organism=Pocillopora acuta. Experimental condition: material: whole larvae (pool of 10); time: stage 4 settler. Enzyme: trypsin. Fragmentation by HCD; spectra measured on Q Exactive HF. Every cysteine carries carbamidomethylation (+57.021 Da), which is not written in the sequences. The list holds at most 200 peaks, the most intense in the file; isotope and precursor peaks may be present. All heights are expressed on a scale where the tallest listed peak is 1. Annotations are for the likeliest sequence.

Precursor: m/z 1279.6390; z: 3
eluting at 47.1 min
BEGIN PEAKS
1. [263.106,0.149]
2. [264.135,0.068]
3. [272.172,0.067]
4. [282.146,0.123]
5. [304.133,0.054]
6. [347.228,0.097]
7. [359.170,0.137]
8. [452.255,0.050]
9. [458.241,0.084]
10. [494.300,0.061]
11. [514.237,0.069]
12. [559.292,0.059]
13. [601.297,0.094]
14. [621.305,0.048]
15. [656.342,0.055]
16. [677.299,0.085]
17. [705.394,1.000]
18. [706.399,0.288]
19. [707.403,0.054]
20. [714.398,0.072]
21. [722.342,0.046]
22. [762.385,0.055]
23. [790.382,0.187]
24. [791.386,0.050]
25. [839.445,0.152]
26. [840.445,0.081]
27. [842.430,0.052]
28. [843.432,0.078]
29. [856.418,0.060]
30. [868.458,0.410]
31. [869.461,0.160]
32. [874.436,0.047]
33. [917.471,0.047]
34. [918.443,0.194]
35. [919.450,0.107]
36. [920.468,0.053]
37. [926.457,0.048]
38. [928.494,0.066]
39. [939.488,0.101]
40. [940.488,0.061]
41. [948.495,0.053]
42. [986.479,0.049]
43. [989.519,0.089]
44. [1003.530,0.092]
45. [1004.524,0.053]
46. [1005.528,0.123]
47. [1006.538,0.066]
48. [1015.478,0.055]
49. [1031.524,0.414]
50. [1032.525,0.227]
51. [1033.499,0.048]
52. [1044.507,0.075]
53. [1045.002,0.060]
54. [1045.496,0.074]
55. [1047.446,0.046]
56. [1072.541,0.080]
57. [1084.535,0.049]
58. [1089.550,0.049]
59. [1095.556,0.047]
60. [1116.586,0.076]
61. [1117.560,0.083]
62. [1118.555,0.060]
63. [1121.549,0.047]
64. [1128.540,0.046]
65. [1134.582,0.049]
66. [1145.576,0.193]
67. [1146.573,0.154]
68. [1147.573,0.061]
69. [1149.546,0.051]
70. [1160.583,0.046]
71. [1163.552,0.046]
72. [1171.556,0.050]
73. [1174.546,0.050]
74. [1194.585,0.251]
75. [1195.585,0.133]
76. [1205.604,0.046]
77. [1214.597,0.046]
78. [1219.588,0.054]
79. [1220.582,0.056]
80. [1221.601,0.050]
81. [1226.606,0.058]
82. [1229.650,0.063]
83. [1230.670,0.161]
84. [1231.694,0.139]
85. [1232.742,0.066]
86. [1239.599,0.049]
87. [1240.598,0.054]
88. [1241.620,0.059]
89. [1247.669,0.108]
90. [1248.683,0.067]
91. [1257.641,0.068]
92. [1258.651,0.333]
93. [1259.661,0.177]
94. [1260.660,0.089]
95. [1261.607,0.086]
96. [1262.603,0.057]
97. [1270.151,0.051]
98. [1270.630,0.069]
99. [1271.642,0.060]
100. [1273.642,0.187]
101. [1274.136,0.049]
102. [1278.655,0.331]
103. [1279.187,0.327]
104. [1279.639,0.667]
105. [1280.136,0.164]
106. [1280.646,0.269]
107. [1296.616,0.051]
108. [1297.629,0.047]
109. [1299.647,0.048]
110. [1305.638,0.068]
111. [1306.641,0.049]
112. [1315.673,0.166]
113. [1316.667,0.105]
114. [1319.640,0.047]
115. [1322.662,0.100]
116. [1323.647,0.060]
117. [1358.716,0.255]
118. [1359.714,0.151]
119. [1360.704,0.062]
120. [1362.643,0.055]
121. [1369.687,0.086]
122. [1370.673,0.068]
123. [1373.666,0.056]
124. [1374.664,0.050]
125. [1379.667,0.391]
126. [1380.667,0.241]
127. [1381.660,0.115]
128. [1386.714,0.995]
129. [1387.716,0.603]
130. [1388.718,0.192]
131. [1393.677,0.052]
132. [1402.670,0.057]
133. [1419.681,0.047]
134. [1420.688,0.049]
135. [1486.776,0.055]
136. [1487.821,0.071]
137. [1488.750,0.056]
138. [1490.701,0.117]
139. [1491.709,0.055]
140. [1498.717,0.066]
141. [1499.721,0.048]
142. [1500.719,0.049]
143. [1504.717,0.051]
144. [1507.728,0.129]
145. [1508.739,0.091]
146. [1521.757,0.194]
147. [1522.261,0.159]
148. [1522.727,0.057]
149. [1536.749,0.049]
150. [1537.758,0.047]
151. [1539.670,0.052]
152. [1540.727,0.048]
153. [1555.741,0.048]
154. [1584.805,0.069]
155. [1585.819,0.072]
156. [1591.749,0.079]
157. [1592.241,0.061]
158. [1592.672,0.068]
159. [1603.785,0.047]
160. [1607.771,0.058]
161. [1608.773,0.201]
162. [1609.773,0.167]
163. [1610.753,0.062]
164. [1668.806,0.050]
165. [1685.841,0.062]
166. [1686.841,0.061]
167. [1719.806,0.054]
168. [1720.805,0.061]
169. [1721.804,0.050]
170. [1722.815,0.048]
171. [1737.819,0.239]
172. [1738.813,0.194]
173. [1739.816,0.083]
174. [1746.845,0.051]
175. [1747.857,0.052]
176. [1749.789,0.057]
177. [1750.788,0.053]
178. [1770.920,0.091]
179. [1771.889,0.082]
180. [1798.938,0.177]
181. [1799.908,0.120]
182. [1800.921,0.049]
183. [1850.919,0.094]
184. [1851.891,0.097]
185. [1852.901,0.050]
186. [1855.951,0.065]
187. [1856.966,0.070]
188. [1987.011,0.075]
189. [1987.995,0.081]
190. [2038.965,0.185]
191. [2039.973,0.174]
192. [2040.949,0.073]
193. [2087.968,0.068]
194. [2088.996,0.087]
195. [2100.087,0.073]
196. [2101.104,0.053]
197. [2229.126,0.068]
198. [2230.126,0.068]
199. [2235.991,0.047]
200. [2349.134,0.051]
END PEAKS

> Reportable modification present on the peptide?
No.

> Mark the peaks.
y3 347.228; int. PNF 359.170; int. PNFV 458.241; y4 494.300; b4 514.237; int. PNFVT 559.292; int. PTTIGM 601.297; b5 677.299; y6 705.394; y6 iso1 706.399; y6 iso2 707.403; a6 762.385; b6 790.382; b6 iso1 791.386; b15++ 843.432; y7 868.458; y7 iso1 869.461; b7 918.443; b7 iso1 919.450; b17++ 928.494; a8 1003.530; b8 1031.524; b8 iso1 1032.525; b9-NH3 1128.540; b9 1145.576; b9 iso1 1146.573; b9 iso2 1147.573; y9 1194.585; y9 iso1 1195.585; b10-NH3 1241.620; b10 1258.651; b10 iso1 1259.661; b10 iso2 1260.660; y22++ 1261.607; parent-H2O+++ 1273.642; parent+++ 1279.639; y10-NH3 1305.638; y10-NH3 iso1 1306.641; b11 1315.673; b11 iso1 1316.667; y10 1322.662; a12 1358.716; a12 iso1 1359.714; y11-NH3 1362.643; b12-NH3 1369.687; y11 1379.667; y11 iso1 1380.667; y11 iso2 1381.660; b12 1386.714; b12 iso1 1387.716; b12 iso2 1388.718; y12-NH3 1490.701; y12-NH3 iso1 1491.709; y12 1507.728; y12 iso1 1508.739; b14 1584.805; b14 iso1 1585.819; y13-NH3 1591.749; y13 1608.773; y13 iso1 1609.773; b15-NH3 1668.806; b15 1685.841; b15 iso1 1686.841; y14-H2O 1719.806; y14-H2O iso1 1720.805; y14-H2O iso2 1721.804; y14-H2O iso3 1722.815; y14 1737.819; y14 iso1 1738.813; y14 iso2 1739.816; b16 1798.938; y15 1850.919; b17 1855.951; b17 iso1 1856.966; b18 1987.011; y17 2038.965; y17 iso1 2039.973; b19 2100.087; b19 iso1 2101.104; b20 2229.126; b20 iso1 2230.126

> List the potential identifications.
1. DRNQYLQLNLGAPTTIGMIETQGQYYYPNFVTK | confident, 99%

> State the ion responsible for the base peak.
What appears at m/z 705.394 is y6, namely the last 6 residues (PNFVTK), charge 1+.